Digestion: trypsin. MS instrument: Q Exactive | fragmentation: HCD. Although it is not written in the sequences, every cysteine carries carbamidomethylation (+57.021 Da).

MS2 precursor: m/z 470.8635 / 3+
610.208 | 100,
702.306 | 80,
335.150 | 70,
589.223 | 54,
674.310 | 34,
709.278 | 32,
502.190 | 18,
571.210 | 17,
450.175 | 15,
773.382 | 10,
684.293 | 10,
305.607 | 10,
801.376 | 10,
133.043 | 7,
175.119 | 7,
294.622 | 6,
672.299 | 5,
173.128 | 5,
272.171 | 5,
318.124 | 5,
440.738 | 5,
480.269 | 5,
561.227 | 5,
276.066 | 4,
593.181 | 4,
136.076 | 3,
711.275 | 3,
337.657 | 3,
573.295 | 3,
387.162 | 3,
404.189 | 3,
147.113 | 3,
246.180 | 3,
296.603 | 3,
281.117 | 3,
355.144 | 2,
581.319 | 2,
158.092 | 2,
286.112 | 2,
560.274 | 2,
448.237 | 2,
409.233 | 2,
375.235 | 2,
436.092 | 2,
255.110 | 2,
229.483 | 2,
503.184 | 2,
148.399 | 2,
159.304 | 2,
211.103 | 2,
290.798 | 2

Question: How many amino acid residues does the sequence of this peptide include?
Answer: 11 residues in total.

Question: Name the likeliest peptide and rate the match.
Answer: DRDDSLVCDCR
Match probability: 99%

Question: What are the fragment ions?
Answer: 610.208 (y4+); 702.306 (b6+); 335.150 (y2+); 589.223 (b5+); 674.310 (a6+); 709.278 (y5+); 502.190 (b4+); 571.210 (b5-H2O+); 450.175 (y3+); 773.382 (a7+); 684.293 (b6-H2O+); 305.607 (y4++); 801.376 (b7+); 133.043 (immonium C(cam)); 175.119 (y1+); 318.124 (y2-NH3+); 561.227 (y9-H2O++); 276.066 (internal CD); 593.181 (y4-NH3+); 387.162 (b3+); 296.603 (y4-H2O++); 355.144 (y5++); 158.092 (y1-NH3+); 286.112 (b5-H2O++); 436.092 (internal CDC); 255.110 (b2-NH3+)

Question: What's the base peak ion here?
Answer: At m/z 610.208 the ion is y4+, which denotes the last 4 residues (CDCR), charge 1+.

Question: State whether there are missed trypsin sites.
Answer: 1 missed: after R2.

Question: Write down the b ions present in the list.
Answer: b3, b4, b5, b6 and b7.